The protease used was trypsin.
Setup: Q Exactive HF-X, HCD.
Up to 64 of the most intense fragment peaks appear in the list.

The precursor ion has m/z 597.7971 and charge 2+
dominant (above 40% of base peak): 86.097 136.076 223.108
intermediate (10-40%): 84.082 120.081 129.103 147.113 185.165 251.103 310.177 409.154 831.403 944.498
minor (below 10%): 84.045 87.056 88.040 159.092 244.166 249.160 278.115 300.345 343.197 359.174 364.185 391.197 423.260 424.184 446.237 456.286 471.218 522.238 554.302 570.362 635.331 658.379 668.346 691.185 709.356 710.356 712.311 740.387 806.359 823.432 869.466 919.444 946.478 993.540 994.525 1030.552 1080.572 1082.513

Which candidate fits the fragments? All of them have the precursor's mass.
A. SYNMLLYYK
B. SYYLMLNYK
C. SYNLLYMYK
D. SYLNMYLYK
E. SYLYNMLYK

Best fit: E
Ion types: b and y; matched: 4 for A, 5 for B, 4 for C, 7 for D and 9 for E.

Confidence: 99%
Fragment ions: 147.113 y1; 310.177 y2; 423.260 y3; 554.302 y4; 668.346 y5; 831.403 y6; 944.498 y7; 251.103 b2; 364.185 b3; 129.103 y1-H2O; 223.108 a2; 278.115 int(YN); 359.174 int(NML); 391.197 int(LYN); 409.154 int(YNM); 522.238 int(LYNM); 84.082 imm. K-NH3; 86.097 imm. L/I; 87.056 imm. N; 136.076 imm. Y